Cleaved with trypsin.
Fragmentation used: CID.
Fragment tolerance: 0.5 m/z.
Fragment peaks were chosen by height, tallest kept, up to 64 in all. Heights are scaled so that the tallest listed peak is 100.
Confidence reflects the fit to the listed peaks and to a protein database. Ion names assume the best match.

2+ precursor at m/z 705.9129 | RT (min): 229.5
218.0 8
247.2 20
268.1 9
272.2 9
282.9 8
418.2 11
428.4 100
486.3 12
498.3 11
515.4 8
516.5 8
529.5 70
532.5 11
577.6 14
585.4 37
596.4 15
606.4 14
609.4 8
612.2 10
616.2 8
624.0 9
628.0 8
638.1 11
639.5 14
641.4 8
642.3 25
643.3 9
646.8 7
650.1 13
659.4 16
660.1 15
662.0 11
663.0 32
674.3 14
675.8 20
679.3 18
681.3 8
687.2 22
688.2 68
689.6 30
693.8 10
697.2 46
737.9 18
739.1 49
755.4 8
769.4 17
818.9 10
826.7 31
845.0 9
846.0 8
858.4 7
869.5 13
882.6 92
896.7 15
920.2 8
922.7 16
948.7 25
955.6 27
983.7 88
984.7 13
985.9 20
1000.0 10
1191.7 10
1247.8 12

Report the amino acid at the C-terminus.
Lysine [K].

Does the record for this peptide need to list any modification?
Negative.

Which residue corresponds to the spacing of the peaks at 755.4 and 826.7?
Gap 71.3: alanine (A), residue mass 71.0.

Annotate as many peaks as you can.
y2 = 218.0 | y4 = 428.4 | y5 = 529.5 | y7 = 755.4 | y8 = 826.7 | y11^2+ = 577.6 | b5 = 486.3 | b6 = 585.4 | b8 = 769.4 | b9 = 882.6 | b10 = 983.7 | prec-H2O^2+ = 697.2 | b10 M+1 = 984.7

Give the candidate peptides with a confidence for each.
DAADLVALLTPIAK
Chance of being right: 0.99